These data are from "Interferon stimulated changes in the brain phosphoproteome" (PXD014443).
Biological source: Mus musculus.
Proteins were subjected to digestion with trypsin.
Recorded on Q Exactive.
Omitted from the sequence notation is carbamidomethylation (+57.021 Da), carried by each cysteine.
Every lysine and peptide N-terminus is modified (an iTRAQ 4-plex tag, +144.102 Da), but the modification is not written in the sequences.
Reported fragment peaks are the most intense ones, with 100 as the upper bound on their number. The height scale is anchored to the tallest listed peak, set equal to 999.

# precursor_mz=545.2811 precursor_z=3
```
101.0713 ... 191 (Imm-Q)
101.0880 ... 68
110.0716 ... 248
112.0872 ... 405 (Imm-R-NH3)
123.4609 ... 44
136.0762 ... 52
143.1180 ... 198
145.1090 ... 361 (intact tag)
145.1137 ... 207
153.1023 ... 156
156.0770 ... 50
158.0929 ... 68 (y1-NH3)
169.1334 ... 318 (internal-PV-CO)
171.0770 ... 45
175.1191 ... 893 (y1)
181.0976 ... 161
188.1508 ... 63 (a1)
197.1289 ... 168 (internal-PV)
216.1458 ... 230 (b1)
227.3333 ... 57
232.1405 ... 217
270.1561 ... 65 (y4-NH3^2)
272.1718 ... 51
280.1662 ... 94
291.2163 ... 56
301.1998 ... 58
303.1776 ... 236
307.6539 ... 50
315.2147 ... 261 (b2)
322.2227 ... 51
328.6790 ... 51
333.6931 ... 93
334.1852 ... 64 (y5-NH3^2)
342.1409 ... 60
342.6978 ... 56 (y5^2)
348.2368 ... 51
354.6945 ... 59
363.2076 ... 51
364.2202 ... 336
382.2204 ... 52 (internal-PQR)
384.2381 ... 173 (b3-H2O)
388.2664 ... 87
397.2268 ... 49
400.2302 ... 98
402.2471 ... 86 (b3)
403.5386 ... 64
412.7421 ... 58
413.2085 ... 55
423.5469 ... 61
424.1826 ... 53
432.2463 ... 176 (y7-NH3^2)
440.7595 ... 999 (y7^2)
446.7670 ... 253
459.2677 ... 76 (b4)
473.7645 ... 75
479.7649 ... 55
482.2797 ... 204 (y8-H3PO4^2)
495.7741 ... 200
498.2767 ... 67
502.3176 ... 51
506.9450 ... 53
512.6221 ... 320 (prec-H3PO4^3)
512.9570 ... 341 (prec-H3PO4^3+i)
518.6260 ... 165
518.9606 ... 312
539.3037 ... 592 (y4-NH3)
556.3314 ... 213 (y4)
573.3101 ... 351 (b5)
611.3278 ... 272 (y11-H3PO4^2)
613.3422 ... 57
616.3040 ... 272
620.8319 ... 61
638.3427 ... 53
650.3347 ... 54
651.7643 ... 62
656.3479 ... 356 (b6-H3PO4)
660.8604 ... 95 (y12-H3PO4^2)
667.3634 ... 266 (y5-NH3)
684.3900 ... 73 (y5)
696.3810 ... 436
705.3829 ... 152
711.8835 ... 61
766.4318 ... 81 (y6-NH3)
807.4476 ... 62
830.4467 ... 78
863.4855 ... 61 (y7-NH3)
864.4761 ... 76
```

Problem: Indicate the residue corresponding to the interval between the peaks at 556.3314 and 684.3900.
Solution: They sit 128.0586 apart, and that matches glutamine (Q) (residue mass 128.0586).

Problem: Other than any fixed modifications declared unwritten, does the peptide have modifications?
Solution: Yes: phosphorylation on T6.

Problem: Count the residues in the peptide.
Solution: Residue count: 13.

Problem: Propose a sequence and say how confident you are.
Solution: AVSGNT[+79.9663]PVQPQRR, probability 99%

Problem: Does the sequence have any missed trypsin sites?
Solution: 1 missed: after R12.

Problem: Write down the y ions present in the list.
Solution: y1, y4, y5 and y7.

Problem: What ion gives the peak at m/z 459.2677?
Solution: m/z 459.2677, ion b4, the first 4 residues (AVSG), charge 1+.